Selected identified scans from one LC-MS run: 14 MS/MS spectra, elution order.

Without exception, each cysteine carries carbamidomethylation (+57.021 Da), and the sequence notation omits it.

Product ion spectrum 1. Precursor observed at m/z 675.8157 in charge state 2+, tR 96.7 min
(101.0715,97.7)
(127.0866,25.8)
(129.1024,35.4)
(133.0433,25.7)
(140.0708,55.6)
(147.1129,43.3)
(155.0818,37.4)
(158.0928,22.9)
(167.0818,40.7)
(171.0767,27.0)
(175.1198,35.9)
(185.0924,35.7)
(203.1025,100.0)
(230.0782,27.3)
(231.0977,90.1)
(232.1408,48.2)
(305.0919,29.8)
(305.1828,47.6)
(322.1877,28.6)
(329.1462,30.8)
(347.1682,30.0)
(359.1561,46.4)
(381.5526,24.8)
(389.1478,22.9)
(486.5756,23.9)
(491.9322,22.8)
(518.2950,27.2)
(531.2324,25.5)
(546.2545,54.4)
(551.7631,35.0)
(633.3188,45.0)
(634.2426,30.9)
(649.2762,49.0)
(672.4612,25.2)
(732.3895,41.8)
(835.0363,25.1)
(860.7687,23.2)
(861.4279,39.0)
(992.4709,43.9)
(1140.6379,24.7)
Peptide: TEQMEVDNVSAK
Assignment confidence: 0.99
Monoisotopic mass: 1349.6133 Da; Bond coverage: 8 of 11; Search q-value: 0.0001; Precursor neutral mass: 1349.617 Da
Ion assignments: y1+ +K at 147.1129, y3+ +SA at 305.1828, y5+ +NV at 518.2950, y6+ +D at 633.3188, y7+ +V at 732.3895, y8+ +E at 861.4279, y9+ +M at 992.4709, b2+ +TE at 231.0977, b3+ +Q at 359.1561, y1-H2O+ at 129.1024, y10-H2O++ at 551.7631, a2+ at 203.1025, internal VDN at 329.1462, internal EQM at 389.1478, immonium Q at 101.0715

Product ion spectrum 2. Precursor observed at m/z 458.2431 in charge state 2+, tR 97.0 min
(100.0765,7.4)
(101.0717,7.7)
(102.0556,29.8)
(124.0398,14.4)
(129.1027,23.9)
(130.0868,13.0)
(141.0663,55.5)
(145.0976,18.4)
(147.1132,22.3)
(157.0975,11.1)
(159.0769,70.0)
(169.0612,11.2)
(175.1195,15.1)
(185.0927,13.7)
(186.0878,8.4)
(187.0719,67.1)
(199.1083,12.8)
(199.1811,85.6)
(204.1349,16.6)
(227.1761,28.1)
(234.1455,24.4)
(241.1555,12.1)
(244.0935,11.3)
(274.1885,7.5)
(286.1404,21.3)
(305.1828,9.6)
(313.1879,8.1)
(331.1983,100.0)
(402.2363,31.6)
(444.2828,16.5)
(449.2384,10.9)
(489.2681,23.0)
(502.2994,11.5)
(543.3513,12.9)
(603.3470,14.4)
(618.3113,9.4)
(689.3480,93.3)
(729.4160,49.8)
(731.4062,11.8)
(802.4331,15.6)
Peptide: GEGEVIPSK
Assignment confidence: 0.99
Monoisotopic mass: 914.4709 Da; Bond coverage: 7 of 8; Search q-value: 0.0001; Precursor neutral mass: 914.472 Da
Ion assignments: y1+ +K at 147.1132, y2+ +S at 234.1455, y3+ +P at 331.1983, y4+ +I at 444.2828, y5+ +V at 543.3513, y7+ +GE at 729.4160, b2+ +GE at 187.0719, b3+ +G at 244.0935, y1-H2O+ at 129.1027, y1-NH3+ at 130.0868, y3-H2O+ at 313.1879, b2-H2O+ at 169.0612, a2+ at 159.0769, prec-H2O++ at 449.2384, internal PS-CO at 157.0975, internal PS at 185.0927, internal GEV at 286.1404, immonium E at 102.0556
Probably mixed in: IIAESPTGK (2+, m/z 458.26): y2+ at 204.1349, b2+ at 227.1761, y3+ at 305.1828, y4+ at 402.2363, y5+ at 489.2681, y6+ at 618.3113, y7+ at 689.3480, y8+ at 802.4331

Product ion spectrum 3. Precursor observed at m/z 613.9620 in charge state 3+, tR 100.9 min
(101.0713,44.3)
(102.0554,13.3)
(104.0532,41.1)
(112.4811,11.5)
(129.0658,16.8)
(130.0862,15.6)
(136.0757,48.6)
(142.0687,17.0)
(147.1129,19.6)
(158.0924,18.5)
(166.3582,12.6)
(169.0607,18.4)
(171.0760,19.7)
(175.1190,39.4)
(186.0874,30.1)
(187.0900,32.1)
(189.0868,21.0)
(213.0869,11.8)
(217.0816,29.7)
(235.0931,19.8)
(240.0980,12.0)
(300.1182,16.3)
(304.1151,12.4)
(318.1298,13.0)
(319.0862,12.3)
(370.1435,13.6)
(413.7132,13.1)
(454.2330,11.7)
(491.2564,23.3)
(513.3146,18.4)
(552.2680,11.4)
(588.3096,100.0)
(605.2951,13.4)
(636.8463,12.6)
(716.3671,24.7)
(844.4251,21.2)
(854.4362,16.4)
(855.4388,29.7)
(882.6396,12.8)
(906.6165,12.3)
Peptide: TDTISDTYVQQPTSQR
Assignment confidence: 0.90
Monoisotopic mass: 1838.8646 Da; Bond coverage: 7 of 15; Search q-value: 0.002; Precursor neutral mass: 1838.864 Da
Ion assignments: y1+ +R at 175.1190, y4+ +TSQ at 491.2564, y5+ +P at 588.3096, y6+ +Q at 716.3671, y7+ +Q at 844.4251, b2+ +TD at 217.0816, b3+ +T at 318.1298, y1-NH3+ at 158.0924, y7-H2O++ at 413.7132, b3-H2O+ at 300.1182, a2+ at 189.0868, internal SDT at 304.1151, immonium Q at 101.0713, immonium Y at 136.0757

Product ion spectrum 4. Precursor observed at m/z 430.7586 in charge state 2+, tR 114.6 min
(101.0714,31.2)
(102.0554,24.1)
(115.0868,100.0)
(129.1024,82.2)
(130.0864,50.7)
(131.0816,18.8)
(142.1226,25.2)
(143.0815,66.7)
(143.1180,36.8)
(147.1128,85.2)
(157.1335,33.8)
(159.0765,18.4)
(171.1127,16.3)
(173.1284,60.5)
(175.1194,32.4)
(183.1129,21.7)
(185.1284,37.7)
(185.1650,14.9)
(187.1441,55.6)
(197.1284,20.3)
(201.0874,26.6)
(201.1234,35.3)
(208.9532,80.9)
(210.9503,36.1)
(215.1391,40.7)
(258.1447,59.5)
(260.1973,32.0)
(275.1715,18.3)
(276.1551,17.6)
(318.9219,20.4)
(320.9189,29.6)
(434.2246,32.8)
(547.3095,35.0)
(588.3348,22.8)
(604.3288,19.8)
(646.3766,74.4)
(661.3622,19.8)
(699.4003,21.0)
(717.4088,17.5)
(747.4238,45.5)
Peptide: LTVISAEK
Assignment confidence: 0.99
Monoisotopic mass: 859.5015 Da; Bond coverage: 6 of 7; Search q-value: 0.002; Precursor neutral mass: 859.503 Da
Ion assignments: y1+ +K at 147.1128, y2+ +E at 276.1551, y4+ +SA at 434.2246, y5+ +I at 547.3095, y6+ +V at 646.3766, y7+ +T at 747.4238, b2+ +LT at 215.1391, y1-H2O+ at 129.1024, y1-NH3+ at 130.0864, y2-H2O+ at 258.1447, b2-H2O+ at 197.1284, a2+ at 187.1441, immonium E at 102.0554

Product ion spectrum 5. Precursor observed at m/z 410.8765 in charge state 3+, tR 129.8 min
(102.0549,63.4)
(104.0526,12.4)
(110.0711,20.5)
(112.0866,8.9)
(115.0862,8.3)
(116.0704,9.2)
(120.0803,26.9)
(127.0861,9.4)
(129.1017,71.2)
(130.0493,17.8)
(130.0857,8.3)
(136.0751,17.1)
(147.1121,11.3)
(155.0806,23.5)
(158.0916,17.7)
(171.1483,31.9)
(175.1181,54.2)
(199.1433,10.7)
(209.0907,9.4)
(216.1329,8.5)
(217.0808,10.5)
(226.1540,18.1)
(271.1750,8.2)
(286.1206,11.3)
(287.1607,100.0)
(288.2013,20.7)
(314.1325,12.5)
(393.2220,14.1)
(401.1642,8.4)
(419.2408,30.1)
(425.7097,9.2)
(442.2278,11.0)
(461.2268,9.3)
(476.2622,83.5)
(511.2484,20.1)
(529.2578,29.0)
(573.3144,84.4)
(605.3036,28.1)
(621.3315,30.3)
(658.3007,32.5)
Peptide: KPTDSEPGMIR
Assignment confidence: 0.99
Monoisotopic mass: 1229.6074 Da; Bond coverage: 8 of 10; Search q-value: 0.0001; Precursor neutral mass: 1229.608 Da
Ion assignments: y1+ +R at 175.1181, y2+ +I at 288.2013, y3+ +M at 419.2408, y4+ +G at 476.2622, y5+ +P at 573.3144, y5++ at 287.1607, b2+ +KP at 226.1540, b4+ +TD at 442.2278, b5+ +S at 529.2578, b6+ +E at 658.3007, y1-NH3+ at 158.0916, y2-NH3+ at 271.1750, b5-H2O+ at 511.2484, internal PG-CO at 127.0861, internal PG at 155.0806, internal TD at 217.0808, internal PGM at 286.1206, internal PTD at 314.1325, internal PTDS at 401.1642, immonium E at 102.0549, immonium M at 104.0526, immonium R-NH3 at 112.0866

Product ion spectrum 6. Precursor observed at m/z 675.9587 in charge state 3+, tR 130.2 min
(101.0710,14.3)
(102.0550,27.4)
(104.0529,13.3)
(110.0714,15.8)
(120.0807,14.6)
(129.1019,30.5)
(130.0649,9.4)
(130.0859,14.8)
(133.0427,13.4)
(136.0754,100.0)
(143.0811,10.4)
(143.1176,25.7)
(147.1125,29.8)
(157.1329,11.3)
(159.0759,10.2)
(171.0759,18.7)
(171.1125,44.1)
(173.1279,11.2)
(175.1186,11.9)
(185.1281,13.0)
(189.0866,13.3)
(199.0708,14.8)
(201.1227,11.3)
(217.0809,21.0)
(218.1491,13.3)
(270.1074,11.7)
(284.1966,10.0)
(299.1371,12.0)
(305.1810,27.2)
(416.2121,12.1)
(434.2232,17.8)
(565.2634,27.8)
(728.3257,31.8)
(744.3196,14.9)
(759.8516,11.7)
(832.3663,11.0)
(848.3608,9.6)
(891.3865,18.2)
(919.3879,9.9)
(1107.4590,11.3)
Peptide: VAIAM[+15.9949]DCAASEYYMESAK
Assignment confidence: 0.99
Monoisotopic mass: 2024.8530 Da; Bond coverage: 11 of 17; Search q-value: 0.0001; Precursor neutral mass: 2024.854 Da
Ion assignments: y1+ +K at 147.1125, y2+ +A at 218.1491, y3+ +S at 305.1810, y4+ +E at 434.2232, y5+ +M at 565.2634, y6+ +Y at 728.3257, y7+ +Y at 891.3865, y9+ +SE at 1107.4590, b2+ +VA at 171.1125, b3+ +I at 284.1966, b8+ at 848.3608, y1-H2O+ at 129.1019, y1-NH3+ at 130.0859, y2-NH3+ at 201.1227, y4-H2O+ at 416.2121, a2+ at 143.1176, internal AA at 143.0811, internal AI-CO at 157.1329, internal AS at 159.0759, internal AI at 185.1281, internal SE-CO at 189.0866, internal SE-H2O at 199.0708, internal SE at 217.0809, immonium E at 102.0550, immonium M at 104.0529, immonium C(cam) at 133.0427, immonium Y at 136.0754

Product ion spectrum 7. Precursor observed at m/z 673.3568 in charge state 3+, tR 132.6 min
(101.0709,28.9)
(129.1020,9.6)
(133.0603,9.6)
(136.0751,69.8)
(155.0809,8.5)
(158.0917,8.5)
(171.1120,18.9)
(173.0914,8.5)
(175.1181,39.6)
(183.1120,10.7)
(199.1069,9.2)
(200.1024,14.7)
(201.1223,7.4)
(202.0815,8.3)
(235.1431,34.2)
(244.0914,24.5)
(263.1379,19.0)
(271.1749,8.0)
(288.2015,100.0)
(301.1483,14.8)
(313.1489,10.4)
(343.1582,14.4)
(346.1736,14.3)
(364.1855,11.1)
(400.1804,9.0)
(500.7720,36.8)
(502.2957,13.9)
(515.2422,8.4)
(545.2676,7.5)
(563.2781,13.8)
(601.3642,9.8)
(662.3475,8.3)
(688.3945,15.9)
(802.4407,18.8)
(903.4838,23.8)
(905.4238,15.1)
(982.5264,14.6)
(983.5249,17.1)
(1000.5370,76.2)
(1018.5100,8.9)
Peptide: VYTAQVDQLPTNSVVDLR
Assignment confidence: 0.99
Monoisotopic mass: 2017.0480 Da; Bond coverage: 13 of 17; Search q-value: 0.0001; Precursor neutral mass: 2017.049 Da
Ion assignments: y1+ +R at 175.1181, y2+ +L at 288.2015, y4+ +VD at 502.2957, y5+ +V at 601.3642, y6+ +S at 688.3945, y7+ +N at 802.4407, y8+ +T at 903.4838, y9+ +P at 1000.5370, y9++ at 500.7720, b2+ +VY at 263.1379, b3+ +T at 364.1855, b5+ +AQ at 563.2781, b6+ +V at 662.3475, b8+ +DQ at 905.4238, b9+ +L at 1018.5100, y1-NH3+ at 158.0917, y2-NH3+ at 271.1749, y9-H2O+ at 982.5264, b3-H2O+ at 346.1736, b5-H2O+ at 545.2676, a2+ at 235.1431, internal TA-H2O at 155.0809, internal PT-CO at 171.1120, internal TA at 173.0914, internal PT at 199.1069, internal AQ at 200.1024, internal NS at 202.0815, internal DQ at 244.0914, internal TAQ at 301.1483, internal PTN at 313.1489, internal QVD at 343.1582, internal PTNS at 400.1804, immonium Q at 101.0709, immonium Y at 136.0751, y9-H2O+ M+1 at 983.5249

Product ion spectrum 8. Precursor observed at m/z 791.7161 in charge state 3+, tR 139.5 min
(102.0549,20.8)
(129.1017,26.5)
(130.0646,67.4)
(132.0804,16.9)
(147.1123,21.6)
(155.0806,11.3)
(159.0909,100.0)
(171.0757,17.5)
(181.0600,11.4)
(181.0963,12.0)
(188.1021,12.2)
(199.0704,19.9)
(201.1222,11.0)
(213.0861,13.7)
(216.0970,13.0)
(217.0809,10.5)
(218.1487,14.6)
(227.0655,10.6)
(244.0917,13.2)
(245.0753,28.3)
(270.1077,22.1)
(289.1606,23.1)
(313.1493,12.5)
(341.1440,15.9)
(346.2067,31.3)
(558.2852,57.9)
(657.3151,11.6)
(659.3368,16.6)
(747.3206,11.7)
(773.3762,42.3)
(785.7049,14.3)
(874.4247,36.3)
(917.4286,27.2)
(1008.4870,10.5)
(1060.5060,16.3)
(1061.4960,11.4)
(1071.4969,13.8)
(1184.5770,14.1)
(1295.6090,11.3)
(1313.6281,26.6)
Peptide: EDINNDRITIEWTNTPDGAAK
Assignment confidence: 0.99
Monoisotopic mass: 2372.1244 Da; Bond coverage: 12 of 20; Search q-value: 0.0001; Precursor neutral mass: 2372.126 Da
Ion assignments: y1+ +K at 147.1123, y2+ +A at 218.1487, y4+ +GA at 346.2067, y6+ +PD at 558.2852, y7+ +T at 659.3368, y8+ +N at 773.3762, y9+ +T at 874.4247, y10+ +W at 1060.5060, y18++ at 1008.4870, b2+ +ED at 245.0753, b9+ at 1071.4969, b10+ +I at 1184.5770, b11+ +E at 1313.6281, b11++ at 657.3151, y1-H2O+ at 129.1017, y2-NH3+ at 201.1222, b2-H2O+ at 227.0655, b11-H2O+ at 1295.6090, a1+ at 102.0549, a2+ at 217.0809, prec-H2O+++ at 785.7049, internal TN-CO at 188.1021, internal PD at 213.0861, internal TN at 216.0970, internal DGA at 244.0917, internal PDG at 270.1077, internal NTP at 313.1493, internal PDGA at 341.1440, immonium W at 159.0909

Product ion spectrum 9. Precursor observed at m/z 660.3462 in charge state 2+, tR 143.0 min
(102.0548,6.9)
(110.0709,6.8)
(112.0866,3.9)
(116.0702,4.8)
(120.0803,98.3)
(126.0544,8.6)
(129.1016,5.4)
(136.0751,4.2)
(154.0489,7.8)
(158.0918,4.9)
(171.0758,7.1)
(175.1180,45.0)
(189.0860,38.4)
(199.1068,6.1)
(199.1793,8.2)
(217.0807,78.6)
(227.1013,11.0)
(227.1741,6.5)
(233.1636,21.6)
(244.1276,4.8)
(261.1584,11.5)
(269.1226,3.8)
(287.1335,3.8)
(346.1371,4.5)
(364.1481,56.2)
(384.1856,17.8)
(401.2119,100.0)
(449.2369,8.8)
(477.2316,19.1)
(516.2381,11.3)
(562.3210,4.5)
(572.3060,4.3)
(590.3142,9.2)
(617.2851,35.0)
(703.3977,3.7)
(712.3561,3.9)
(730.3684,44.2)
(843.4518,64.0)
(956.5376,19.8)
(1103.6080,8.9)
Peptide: SEFILLTDPER
Assignment confidence: 0.99
Monoisotopic mass: 1318.6769 Da; Bond coverage: 8 of 10; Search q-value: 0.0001; Precursor neutral mass: 1318.678 Da
Ion assignments: y1+ +R at 175.1180, y3+ +PE at 401.2119, y4+ +D at 516.2381, y5+ +T at 617.2851, y6+ +L at 730.3684, y7+ +L at 843.4518, y8+ +I at 956.5376, y9+ +F at 1103.6080, b2+ +SE at 217.0807, b3+ +F at 364.1481, b4+ +I at 477.2316, b5+ +L at 590.3142, b6+ +L at 703.3977, y1-NH3+ at 158.0918, y2-NH3+ at 287.1335, y3-NH3+ at 384.1856, y6-H2O+ at 712.3561, b3-H2O+ at 346.1371, b5-H2O+ at 572.3060, a2+ at 189.0860, a4+ at 449.2369, a5+ at 562.3210, internal PE-CO at 199.1068, internal IL-CO at 199.1793, internal PE at 227.1013, internal IL at 227.1741, internal FI-CO at 233.1636, internal FI at 261.1584, immonium E at 102.0548, immonium R-NH3 at 112.0866, immonium F at 120.0803

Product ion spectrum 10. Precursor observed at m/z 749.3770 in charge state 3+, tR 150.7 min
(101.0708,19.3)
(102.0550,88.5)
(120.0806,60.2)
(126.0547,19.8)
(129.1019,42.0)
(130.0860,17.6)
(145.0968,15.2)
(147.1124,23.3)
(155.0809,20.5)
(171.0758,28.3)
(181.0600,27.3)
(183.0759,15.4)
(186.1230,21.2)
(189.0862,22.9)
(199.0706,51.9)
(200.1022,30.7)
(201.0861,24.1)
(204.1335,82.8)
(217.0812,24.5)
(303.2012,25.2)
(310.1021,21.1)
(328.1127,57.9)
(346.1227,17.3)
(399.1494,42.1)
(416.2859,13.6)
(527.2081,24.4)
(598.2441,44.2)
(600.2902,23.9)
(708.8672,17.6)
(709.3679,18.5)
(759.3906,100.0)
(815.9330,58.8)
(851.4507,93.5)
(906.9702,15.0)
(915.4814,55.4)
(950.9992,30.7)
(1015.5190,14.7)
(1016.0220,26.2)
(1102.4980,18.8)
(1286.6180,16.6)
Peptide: ESEAQAITTRLEEEQDLVGK
Assignment confidence: 0.99
Monoisotopic mass: 2245.1074 Da; Bond coverage: 11 of 19; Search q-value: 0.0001; Precursor neutral mass: 2245.109 Da
Ion assignments: y1+ +K at 147.1124, y2+ +G at 204.1335, y3+ +V at 303.2012, y4+ +L at 416.2859, y12++ at 708.8672, y13++ +T at 759.3906, y14++ +I at 815.9330, y15++ +A at 851.4507, y16++ +Q at 915.4814, y17++ +A at 950.9992, y18++ +E at 1015.5190, b2+ +ES at 217.0812, b3+ +E at 346.1227, y1-H2O+ at 129.1019, y1-NH3+ at 130.0860, y2-H2O+ at 186.1230, y16-NH3++ at 906.9702, b2-H2O+ at 199.0706, b3-H2O+ at 328.1127, b4-H2O+ at 399.1494, b5-H2O+ at 527.2081, b6-H2O+ at 598.2441, a1+ at 102.0550, a2+ at 189.0862, internal EA-H2O at 183.0759, internal AQ at 200.1022, internal EA at 201.0861, immonium Q at 101.0708, y12++ M+1 at 709.3679, y18++ M+1 at 1016.0220

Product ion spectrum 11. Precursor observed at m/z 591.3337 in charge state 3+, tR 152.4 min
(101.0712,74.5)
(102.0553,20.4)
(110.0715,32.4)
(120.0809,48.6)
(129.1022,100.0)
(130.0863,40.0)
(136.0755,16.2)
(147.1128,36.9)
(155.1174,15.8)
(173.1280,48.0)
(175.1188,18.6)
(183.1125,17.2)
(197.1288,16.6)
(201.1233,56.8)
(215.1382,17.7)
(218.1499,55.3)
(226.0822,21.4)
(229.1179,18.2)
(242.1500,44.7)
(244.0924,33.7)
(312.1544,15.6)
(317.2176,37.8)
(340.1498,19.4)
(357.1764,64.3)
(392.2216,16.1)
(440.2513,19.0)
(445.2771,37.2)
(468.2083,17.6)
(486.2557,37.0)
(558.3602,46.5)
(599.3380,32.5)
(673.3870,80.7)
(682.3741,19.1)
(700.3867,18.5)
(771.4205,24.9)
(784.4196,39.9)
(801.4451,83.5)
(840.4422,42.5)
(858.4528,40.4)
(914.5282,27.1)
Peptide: KIEDLTASLQDLQVAK
Assignment confidence: 0.99
Monoisotopic mass: 1770.9727 Da; Bond coverage: 12 of 15; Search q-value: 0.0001; Precursor neutral mass: 1770.979 Da
Ion assignments: y1+ +K at 147.1128, y2+ +A at 218.1499, y3+ +V at 317.2176, y4+ +Q at 445.2771, y5+ +L at 558.3602, y6+ +D at 673.3870, y7+ +Q at 801.4451, y8+ +L at 914.5282, b4+ at 486.2557, b5+ +L at 599.3380, b6+ +T at 700.3867, b7+ +A at 771.4205, b8+ +S at 858.4528, y1-H2O+ at 129.1022, y1-NH3+ at 130.0863, y2-NH3+ at 201.1233, y7-NH3+ at 784.4196, y7-H2O++ at 392.2216, b6-H2O+ at 682.3741, b8-H2O+ at 840.4422, internal LT-H2O at 197.1288, internal LT at 215.1382, internal DL at 229.1179, internal LQ at 242.1500, internal QD at 244.0924, internal LQD at 357.1764, immonium Q at 101.0712, immonium E at 102.0553

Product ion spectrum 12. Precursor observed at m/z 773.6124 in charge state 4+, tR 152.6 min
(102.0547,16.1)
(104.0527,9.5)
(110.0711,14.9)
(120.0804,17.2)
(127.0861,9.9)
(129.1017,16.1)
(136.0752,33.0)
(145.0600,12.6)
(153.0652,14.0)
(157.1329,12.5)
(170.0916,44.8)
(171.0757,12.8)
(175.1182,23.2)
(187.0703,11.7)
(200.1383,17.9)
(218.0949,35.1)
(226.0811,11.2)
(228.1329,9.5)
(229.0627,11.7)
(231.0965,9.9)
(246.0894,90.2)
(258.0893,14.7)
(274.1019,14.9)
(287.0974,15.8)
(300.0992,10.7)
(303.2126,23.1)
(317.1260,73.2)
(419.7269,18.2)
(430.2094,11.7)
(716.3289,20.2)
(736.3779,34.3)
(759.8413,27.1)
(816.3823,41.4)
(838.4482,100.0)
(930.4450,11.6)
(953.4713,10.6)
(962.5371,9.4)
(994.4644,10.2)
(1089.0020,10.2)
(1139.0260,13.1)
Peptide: NMAIGGGDVTSTENILSGEYEDPATHEKR
Assignment confidence: 0.90
Monoisotopic mass: 3090.4200 Da; Bond coverage: 12 of 28; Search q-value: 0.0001; Precursor neutral mass: 3090.420 Da
Ion assignments: y1+ +R at 175.1182, y2+ +K at 303.2126, y7+ at 838.4482, y7++ at 419.7269, y8+ +D at 953.4713, y12++ at 716.3289, y13++ +S at 759.8413, y14++ +L at 816.3823, y17++ +ENI at 994.4644, y20++ +TST at 1139.0260, b2+ +NM at 246.0894, b3+ +A at 317.1260, b4+ +I at 430.2094, b2-NH3+ at 229.0627, b3-NH3+ at 300.0992, a2+ at 218.0949, internal SG at 145.0600, internal GE at 187.0703, internal NI-CO at 200.1383, internal NI at 228.1329, internal TE at 231.0965, internal SGE at 274.1019, internal GGGD at 287.0974, immonium E at 102.0547, immonium M at 104.0527, immonium H at 110.0711, immonium Y at 136.0752

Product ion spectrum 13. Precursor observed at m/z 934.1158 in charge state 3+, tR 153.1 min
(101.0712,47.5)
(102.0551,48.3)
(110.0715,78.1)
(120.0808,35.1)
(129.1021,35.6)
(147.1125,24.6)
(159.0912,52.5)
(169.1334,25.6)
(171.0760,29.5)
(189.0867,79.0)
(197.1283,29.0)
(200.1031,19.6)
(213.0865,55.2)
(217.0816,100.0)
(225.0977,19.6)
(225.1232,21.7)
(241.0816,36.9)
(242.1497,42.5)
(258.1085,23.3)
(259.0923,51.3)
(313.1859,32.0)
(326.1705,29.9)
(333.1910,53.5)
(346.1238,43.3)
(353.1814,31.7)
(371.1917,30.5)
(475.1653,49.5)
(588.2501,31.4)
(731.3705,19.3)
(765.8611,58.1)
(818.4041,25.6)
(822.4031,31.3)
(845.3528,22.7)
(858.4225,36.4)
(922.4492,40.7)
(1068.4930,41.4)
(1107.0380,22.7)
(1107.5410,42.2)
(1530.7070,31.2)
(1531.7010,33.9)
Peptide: SEEEIQEIQALPDIHSYSPVSDWK
Assignment confidence: 0.99
Monoisotopic mass: 2799.3239 Da; Bond coverage: 12 of 23; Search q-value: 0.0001; Precursor neutral mass: 2799.326 Da
Ion assignments: y1+ +K at 147.1125, y2+ +W at 333.1910, y6+ at 731.3705, y7+ +S at 818.4041, y9+ +SY at 1068.4930, y13+ at 1530.7070, y13++ at 765.8611, y14++ +L at 822.4031, y19++ at 1107.0380, b2+ +SE at 217.0816, b3+ +E at 346.1238, b4+ +E at 475.1653, b5+ +I at 588.2501, b7+ +QE at 845.3528, y1-H2O+ at 129.1021, a2+ at 189.0867, internal PV-CO at 169.1334, internal PV at 197.1283, internal QA at 200.1031, internal PD at 213.0865, internal HS at 225.0977, internal EE-H2O at 241.0816, internal IQ at 242.1497, internal QE at 258.1085, internal EE at 259.0923, internal IQA at 313.1859, internal LPD at 326.1705, internal EIQ-H2O at 353.1814, internal EIQ at 371.1917, immonium Q at 101.0712, immonium E at 102.0551, immonium H at 110.0715, immonium W at 159.0912, y19++ M+1 at 1107.5410, y13+ M+1 at 1531.7010

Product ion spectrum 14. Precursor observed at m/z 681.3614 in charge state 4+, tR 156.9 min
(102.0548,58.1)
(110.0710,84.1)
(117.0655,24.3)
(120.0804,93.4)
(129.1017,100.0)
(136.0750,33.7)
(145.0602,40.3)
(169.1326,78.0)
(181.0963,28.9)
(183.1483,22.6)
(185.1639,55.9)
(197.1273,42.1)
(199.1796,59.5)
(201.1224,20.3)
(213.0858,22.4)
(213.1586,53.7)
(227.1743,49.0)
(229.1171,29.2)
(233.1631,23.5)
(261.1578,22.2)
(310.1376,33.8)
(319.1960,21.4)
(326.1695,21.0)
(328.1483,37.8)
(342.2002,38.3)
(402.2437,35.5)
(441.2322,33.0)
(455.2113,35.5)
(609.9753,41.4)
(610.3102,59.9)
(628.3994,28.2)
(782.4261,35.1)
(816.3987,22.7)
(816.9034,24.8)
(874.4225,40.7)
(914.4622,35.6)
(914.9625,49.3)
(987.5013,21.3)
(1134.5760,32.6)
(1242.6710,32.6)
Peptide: IVEIPTEIPVEEMPMEEKPIVTAK
Assignment confidence: 0.90
Monoisotopic mass: 2721.4220 Da; Bond coverage: 9 of 23; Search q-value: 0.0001; Precursor neutral mass: 2721.416 Da
Ion assignments: y3+ +TAK at 319.1960, y6+ +PIV at 628.3994, y11+ at 1242.6710, y14++ +EEM at 816.3987, y16++ +PV at 914.4622, y16+++ at 609.9753, y20++ at 1134.5760, b2+ +IV at 213.1586, b3+ +E at 342.2002, b7+ at 782.4261, y1-H2O+ at 129.1017, y2-NH3+ at 201.1224, a2+ at 185.1639, internal PTE-H2O at 310.1376, internal PVE at 326.1695, internal PTE at 328.1483, internal EIPT at 441.2322, internal PVEE at 455.2113, immonium E at 102.0548, y16+++ M+1 at 610.3102, y14++ M+1 at 816.9034, y16++ M+1 at 914.9625

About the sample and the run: Biological source: Brugia malayi. The study maps N-linked glycosylation sites across the proteome of the filarial parasite Brugia malayi at three host stages: adult female worms, adult male worms and microfilariae. Tryptic peptides were deglycosylated with PNGase F in 18O water, either without enrichment (total) or after Fbs1-GYR enrichment of N-glycopeptides. Each stage sample was a pooled lysate analysed in technical triplicate. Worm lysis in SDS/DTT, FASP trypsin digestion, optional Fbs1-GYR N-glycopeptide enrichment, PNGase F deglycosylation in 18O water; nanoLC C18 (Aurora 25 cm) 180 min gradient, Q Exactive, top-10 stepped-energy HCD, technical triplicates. Experimental condition: material: whole worms; time: adult male; treatment: PNGase F deglycosylation in 18O water; extract: total tryptic peptides (no enrichment). The peptides result from digestion with trypsin. The mass spectrometer was Q Exactive.